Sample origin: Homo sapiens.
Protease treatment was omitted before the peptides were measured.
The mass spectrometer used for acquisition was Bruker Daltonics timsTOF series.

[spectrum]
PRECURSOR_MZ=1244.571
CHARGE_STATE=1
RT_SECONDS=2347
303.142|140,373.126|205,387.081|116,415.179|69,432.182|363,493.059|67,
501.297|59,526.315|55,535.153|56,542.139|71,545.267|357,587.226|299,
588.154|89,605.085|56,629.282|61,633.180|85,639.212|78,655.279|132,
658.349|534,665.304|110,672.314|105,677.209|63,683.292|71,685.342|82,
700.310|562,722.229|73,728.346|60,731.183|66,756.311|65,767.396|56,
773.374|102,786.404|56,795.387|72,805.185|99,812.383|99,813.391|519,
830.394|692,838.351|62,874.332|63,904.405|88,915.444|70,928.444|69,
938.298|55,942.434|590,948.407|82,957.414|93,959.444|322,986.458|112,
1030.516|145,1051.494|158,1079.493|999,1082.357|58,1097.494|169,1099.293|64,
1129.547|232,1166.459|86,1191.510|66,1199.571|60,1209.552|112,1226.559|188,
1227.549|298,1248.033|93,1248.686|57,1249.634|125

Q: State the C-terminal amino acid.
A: Residue: phenylalanine (F).

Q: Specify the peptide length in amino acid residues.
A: A total of 11 residues.

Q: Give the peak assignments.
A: y2 = 303.142, internal AEGD = 373.126, b4 = 415.179, y3 = 432.182, y4 = 545.267, b6 = 587.226, y5 = 658.349, a7 = 672.314, b7 = 700.310, y6 = 773.374, b8-H2O = 795.387, y7-H2O = 812.383, b8 = 813.391, y7 = 830.394, b9 = 942.434, y8 = 959.444, a10 = 1051.494, b10 = 1079.493, y10 = 1129.547, parent-H2O = 1226.559, parent-NH3 = 1227.549

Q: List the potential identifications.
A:
- DVAEGDLIEHF | 0.99

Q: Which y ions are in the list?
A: y2, y3, y4, y5, y6, y7, y8 and y10.

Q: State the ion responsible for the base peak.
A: The identity of the m/z 1079.493 peak is b10: the first 10 residues (DVAEGDLIEH), charge 1+.